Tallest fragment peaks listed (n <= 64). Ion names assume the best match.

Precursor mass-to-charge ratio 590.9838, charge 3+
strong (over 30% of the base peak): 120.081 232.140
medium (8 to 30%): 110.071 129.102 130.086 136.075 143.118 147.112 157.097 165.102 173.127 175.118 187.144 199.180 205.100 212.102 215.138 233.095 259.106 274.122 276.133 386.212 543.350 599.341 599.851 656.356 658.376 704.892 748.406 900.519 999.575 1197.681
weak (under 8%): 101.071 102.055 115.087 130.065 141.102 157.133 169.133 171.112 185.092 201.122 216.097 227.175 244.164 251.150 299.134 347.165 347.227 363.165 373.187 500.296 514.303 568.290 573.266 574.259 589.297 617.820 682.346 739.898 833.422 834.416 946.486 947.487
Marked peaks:
immonium Q 101.071
immonium F 120.081
y1-H2O 129.102
y1-NH3 130.086
y1 147.112
int SP-CO 157.097
int TV-CO 173.127
int SP 185.092
int TV 201.122
int PN 212.102
y4-NH3++ 215.138
int QS 216.097
b2-NH3 259.106
b2 276.133
int SPN 299.134
y3 347.227
b3 363.165
y8++ 500.296
y5 543.350
b5 574.259
y10++ 599.341
y11++ 656.356
y6 658.376
y12++ 704.892
y13-NH3++ 739.898
y13++ 748.406
y7 900.519
y8 999.575
y10 1197.681
Peptide call: FQSPNPTVK[GG]DPVSIK (firm, 99%)
Modifications: a diglycine remnant of ubiquitin on K9 | Precursor error: -0.9 ppm | Bond coverage: 10 of 14 | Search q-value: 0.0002 | Measured neutral mass: 1769.930 Da | Order not shown by the fragments: F1-Q2, P6-T7, P11-V12, S13-I14

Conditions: Sample species: Arabidopsis thaliana. Experimental condition: material: seedling; treatment: dexamethasone (DEX); dose: 10 uM; time: 6 h; medium: Murashige and Skoog medium; extract: ubiquitin remnant (K-ε-GG) peptide immunoprecipitation. For digestion, trypsin was used. These are HCD spectra acquired on Q Exactive Plus.